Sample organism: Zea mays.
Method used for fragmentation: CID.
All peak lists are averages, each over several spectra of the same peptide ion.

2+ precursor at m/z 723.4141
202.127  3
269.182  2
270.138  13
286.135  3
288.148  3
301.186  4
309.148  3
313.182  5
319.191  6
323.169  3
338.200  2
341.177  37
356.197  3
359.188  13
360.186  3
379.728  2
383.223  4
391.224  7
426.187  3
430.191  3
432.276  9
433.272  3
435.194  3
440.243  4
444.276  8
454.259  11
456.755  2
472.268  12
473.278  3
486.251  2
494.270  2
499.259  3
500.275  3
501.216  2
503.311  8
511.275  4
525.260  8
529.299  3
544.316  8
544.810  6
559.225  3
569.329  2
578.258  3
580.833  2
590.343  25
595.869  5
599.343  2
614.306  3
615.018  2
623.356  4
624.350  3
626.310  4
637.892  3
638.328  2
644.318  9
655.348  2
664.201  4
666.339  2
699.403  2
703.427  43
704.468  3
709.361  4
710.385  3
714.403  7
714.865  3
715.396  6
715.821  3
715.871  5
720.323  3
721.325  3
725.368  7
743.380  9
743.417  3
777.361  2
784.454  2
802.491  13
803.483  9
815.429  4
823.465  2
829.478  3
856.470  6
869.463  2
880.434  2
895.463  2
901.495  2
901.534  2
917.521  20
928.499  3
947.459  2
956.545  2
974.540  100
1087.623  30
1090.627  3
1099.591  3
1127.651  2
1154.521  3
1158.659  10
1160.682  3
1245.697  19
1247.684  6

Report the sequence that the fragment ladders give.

Precursor at m/z 723.4141 and 2+, hence neutral mass 1444.814 Da.

y fragments, read from the C-terminus, starting with one water and one proton (19.018):
y 319.191: +300.173 = a gap, not read here
y 432.276: +113.085 = L/I
y 503.311: +71.035 = A
y 590.343: +87.032 = S
y 703.427: +113.084 = L/I
y 802.491: +99.064 = V
y 917.521: +115.030 = D
y 974.540: +57.019 = G
y 1087.623: +113.083 = L/I
y 1158.659: +71.036 = A
y 1245.697: +87.038 = S
The last y ion falls 200.12 short of MH+, which corresponds to a gap that may be L/I + S, or T + V (this step gives no order)

b series, read from the N-terminus, beginning at a proton (1.007):
b 288.148: +287.141 = a gap that may be M + R, or T + W (this step gives no order)
b 359.188: +71.040 = A
b 472.268: +113.080 = L/I
b 529.299: +57.031 = G
b 644.318: +115.019 = D
b 743.380: +99.062 = V
b 856.470: +113.090 = L/I

Together the steps give (200.12 Da)SALGDVLSAL(300.173 Da), with each open stretch written as its mass. Leu and Ile weigh the same, so both are written L.

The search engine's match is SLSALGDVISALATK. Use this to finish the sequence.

SL accounts for the 200.12 gap (calc. 200.116).
ATK accounts for the 300.173 gap (calc. 300.180).
Its calculated mass is 1444.814 Da, and the precursor gives 1444.814.

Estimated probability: 0.99
Ions assigned:
- y10, 974.540
- y7, 703.427
- b4-H2O, 341.177
- y11, 1087.623
- y6, 590.343
- y9, 917.521
- y13, 1245.697
- y8, 802.491
- b4, 359.188
- b3-H2O, 270.138
- b5, 472.268
- b5-H2O, 454.259
- y12, 1158.659
- y4, 432.276
- y8 M+1, 803.483
- b8, 743.380
- b7, 644.318
- y11++, 544.316
- a5, 444.276
- y5, 503.311
- b8-H2O, 725.368
- precursor-H2O++, 714.403
- y3, 319.191
- y11++ M+1, 544.810
- a8, 715.396
- b9, 856.470
- y13++, 623.356
- b7-H2O, 626.310
- y3-H2O, 301.186
- b6-H2O, 511.275
- b3, 288.148
- b5 M+1, 473.278
- LGD internal, 286.135
- b6, 529.299
- y4 M+1, 433.272
- b4 M+1, 360.186
- y10-H2O, 956.545